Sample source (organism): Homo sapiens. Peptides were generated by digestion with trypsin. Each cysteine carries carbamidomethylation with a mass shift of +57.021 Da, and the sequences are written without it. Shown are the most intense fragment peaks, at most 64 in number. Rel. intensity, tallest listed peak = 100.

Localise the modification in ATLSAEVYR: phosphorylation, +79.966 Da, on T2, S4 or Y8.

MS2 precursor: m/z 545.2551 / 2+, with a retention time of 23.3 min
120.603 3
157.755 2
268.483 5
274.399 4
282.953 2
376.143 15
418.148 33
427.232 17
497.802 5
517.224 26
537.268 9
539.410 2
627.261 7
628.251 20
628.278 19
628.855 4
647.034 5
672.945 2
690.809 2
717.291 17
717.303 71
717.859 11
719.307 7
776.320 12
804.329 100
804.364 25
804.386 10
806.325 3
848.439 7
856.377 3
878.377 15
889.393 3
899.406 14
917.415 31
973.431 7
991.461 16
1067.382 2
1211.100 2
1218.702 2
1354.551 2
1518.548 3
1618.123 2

When tested against y(2) at 418.148, y(3) at 517.224 and y(5) at 717.303, the placement at Y8 holds and the placement at S4 does not. Take y(2) at 418.148, y(5) at 717.303 and y(6) at 804.329: this evidence fits Y8 and not T2. ATLSAEVY[Phospho]R, modified at Y8.

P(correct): 0.99
Marked peaks:
ion	m/z
y(2)	418.148
y(3)	517.224
y(5)	717.303
y(6)	804.329
y(7)	917.415
y(4)-H2O	628.251
y(7)-H2O	899.406